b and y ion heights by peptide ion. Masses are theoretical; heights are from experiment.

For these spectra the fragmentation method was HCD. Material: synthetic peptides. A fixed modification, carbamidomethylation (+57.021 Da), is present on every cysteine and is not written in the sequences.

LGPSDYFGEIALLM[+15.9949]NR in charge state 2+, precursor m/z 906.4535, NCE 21
productMz:175.119, I:4, ion:y1
productMz:289.162, I:10, ion:y2
productMz:355.198, I:4, ion:b4
productMz:436.197, I:31, ion:y3
productMz:470.225, I:27, ion:b5
productMz:549.281, I:40, ion:y4
productMz:633.288, I:21, ion:b6
productMz:662.365, I:36, ion:y5
productMz:733.403, I:50, ion:y6
productMz:780.356, I:29, ion:b7
productMz:821.401, I:100, ion:y14^2
productMz:837.378, I:5, ion:b8
productMz:846.487, I:27, ion:y7
productMz:849.911, I:24, ion:y15^2
productMz:966.420, I:19, ion:b9
productMz:975.529, I:10, ion:y8
productMz:1032.551, I:51, ion:y9
productMz:1079.504, I:29, ion:b10
productMz:1150.542, I:21, ion:b11
productMz:1179.619, I:36, ion:y10
productMz:1263.626, I:22, ion:b12
productMz:1342.682, I:20, ion:y11
productMz:1376.710, I:11, ion:b13
productMz:1457.709, I:6, ion:y12
productMz:1523.745, I:2, ion:b14

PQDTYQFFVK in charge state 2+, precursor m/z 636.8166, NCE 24
productMz:147.113, I:20, ion:y1
productMz:226.119, I:71, ion:b2
productMz:246.181, I:15, ion:y2
productMz:341.146, I:24, ion:b3
productMz:393.250, I:12, ion:y3
productMz:442.193, I:9, ion:b4
productMz:466.747, I:1, ion:y7^2
productMz:540.318, I:13, ion:y4
productMz:588.290, I:14, ion:y9^2
productMz:605.257, I:5, ion:b5
productMz:668.377, I:11, ion:y5
productMz:733.315, I:10, ion:b6
productMz:831.440, I:14, ion:y6
productMz:880.384, I:13, ion:b7
productMz:932.488, I:20, ion:y7
productMz:1027.452, I:11, ion:b8
productMz:1047.515, I:100, ion:y8
productMz:1126.520, I:7, ion:b9
productMz:1175.573, I:26, ion:y9

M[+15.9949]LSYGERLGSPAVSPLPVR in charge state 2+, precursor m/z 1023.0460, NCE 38
productMz:175.119, I:100, ion:y1
productMz:261.127, I:19, ion:b2
productMz:371.240, I:46, ion:y3
productMz:581.377, I:39, ion:y5
productMz:668.409, I:29, ion:y6
productMz:674.907, I:47, ion:y13^2
productMz:689.345, I:9, ion:b13^2
productMz:767.477, I:10, ion:y7
productMz:767.939, I:8, ion:y15^2
productMz:838.515, I:8, ion:y8
productMz:849.470, I:8, ion:y16^2
productMz:892.986, I:12, ion:y17^2
productMz:935.567, I:89, ion:y9
productMz:949.528, I:34, ion:y18^2
productMz:1022.599, I:22, ion:y10
productMz:1079.621, I:95, ion:y11
productMz:1192.705, I:71, ion:y12
productMz:1278.615, I:7, ion:b12

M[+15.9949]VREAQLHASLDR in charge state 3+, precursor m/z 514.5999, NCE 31
productMz:175.119, I:36, ion:y1
productMz:349.683, I:53, ion:y6^2
productMz:366.179, I:15, ion:b6^2
productMz:403.230, I:4, ion:y3
productMz:406.225, I:4, ion:y7^2
productMz:490.262, I:47, ion:y4
productMz:491.250, I:43, ion:b8^2
productMz:526.769, I:13, ion:b9^2
productMz:532.255, I:3, ion:b4
productMz:561.299, I:100, ion:y5
productMz:570.285, I:12, ion:b10^2
productMz:570.294, I:12, ion:y10^2
productMz:603.292, I:8, ion:b5
productMz:648.344, I:3, ion:y11^2
productMz:684.340, I:15, ion:b12^2
productMz:698.358, I:37, ion:y6
productMz:731.350, I:37, ion:b6
productMz:811.442, I:7, ion:y7
productMz:844.435, I:55, ion:b7

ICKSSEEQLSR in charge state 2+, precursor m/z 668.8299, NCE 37
productMz:175.119, I:24, ion:y1
productMz:274.122, I:13, ion:b2
productMz:503.294, I:10, ion:y4
productMz:532.273, I:14, ion:y9^2
productMz:612.288, I:7, ion:y10^2
productMz:632.336, I:11, ion:y5
productMz:848.411, I:24, ion:y7
productMz:935.443, I:100, ion:y8
productMz:1063.538, I:27, ion:y9